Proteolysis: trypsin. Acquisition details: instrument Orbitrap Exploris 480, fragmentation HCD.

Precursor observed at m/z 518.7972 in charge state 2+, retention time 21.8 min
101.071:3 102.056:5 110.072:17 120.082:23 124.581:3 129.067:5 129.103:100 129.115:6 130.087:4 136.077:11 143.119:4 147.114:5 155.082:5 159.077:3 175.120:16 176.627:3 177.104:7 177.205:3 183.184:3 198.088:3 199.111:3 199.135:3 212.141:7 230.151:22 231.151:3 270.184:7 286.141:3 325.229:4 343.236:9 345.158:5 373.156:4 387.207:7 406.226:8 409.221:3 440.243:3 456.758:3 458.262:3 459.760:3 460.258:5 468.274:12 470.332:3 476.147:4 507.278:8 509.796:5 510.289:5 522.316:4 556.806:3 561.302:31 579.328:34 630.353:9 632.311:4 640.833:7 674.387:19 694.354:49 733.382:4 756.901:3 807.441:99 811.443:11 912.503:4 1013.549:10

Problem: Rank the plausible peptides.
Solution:
1. TKLDGLFSR: 99%

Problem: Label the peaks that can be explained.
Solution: [(175.120, "y1 +R"), (409.221, "y3 +FS"), (579.328, "y5 +GL"), (694.354, "y6 +D"), (807.441, "y7 +L"), (468.274, "y8++ +K"), (230.151, "b2 +TK"), (343.236, "b3 +L"), (458.262, "b4 +D"), (459.760, "y8-NH3++"), (212.141, "b2-H2O"), (286.141, "internal-LDG"), (120.082, "F immonium"), (129.115, "R immonium")]